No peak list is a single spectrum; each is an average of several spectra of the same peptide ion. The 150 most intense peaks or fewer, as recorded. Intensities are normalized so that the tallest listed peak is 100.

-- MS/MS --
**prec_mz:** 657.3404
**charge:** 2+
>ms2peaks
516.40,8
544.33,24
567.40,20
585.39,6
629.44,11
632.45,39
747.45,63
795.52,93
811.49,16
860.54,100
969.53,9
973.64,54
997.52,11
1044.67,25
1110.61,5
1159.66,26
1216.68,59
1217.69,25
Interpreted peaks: 632.45 y5, 747.45 y6 +D, 860.54 y7 +L, 973.64 y8 +L, 1044.67 y9 +A, 1159.66 y10 +D, 1216.68 y11 +G, 567.40 b6, 811.49 b8 +DE, 997.52 b9 +W, 1110.61 b10 +L, 969.53 a9, 1217.69 y11 iso1
Peptide matches:
* PGDALLDEWLGK, 0.99
Modified residues: none
Chemical formula: C60H92N14O19
Monoisotopic mass: 1312.6663 Da
Backbone bonds with an ion: 10 of 11

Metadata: Sample from Zea mays. Peptides were fragmented with HCD. Low-resolution MS/MS; allow 0.5 m/z on fragment masses.